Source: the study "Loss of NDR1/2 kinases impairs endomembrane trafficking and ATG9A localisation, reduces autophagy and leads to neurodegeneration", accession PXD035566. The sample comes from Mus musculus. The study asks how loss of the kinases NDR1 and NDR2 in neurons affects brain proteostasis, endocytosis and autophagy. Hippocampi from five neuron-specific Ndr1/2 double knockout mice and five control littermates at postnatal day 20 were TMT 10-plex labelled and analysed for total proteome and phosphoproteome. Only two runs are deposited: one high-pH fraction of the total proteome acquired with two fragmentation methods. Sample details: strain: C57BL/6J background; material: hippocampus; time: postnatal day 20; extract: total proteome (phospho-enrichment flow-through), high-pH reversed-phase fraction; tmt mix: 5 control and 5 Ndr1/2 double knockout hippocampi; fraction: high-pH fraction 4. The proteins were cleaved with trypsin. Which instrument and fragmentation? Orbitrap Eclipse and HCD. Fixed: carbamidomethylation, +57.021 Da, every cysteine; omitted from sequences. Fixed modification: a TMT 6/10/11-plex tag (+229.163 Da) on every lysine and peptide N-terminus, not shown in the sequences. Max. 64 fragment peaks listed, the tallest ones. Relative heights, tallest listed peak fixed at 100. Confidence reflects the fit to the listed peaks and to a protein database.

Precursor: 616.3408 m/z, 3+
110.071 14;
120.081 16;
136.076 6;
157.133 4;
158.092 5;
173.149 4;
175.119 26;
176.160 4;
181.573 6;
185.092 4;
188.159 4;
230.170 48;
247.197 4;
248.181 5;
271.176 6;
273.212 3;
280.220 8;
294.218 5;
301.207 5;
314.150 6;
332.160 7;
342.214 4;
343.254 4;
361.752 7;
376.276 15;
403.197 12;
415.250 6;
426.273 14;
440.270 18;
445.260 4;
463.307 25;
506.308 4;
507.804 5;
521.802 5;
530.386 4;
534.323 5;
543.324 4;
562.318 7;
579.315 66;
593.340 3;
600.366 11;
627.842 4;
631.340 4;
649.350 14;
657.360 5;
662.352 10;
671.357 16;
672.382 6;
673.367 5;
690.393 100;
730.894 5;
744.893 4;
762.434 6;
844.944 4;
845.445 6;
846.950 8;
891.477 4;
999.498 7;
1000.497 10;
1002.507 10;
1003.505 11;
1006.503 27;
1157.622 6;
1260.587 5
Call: KYEYDPSFAIR (99%)
Modified residues: only the fixed ones | Molecular formula: C81[13C]8H133N17[15N]2O23 | Precursor error: -1.4 ppm | Bond coverage: 8 of 10 | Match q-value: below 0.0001
What each peak is:
120.081 imm(F)
136.076 imm(Y)
158.092 y1-NH3
175.119 y1
185.092 int. PS
230.170 cleaved tag
271.176 y2-NH3
294.218 b1^2+
314.150 int. PSF-H2O
332.160 int. PSF
342.214 y3-NH3
403.197 int. PSFA
440.270 b3^2+
506.308 y4
521.802 b4^2+
579.315 b5^2+
593.340 y5
627.842 b6^2+
662.352 b7-H2O^2+
671.357 b7^2+
672.382 y6-H2O
673.367 y6-NH3
690.393 y6
744.893 b8^2+
1157.622 b5
1260.587 y10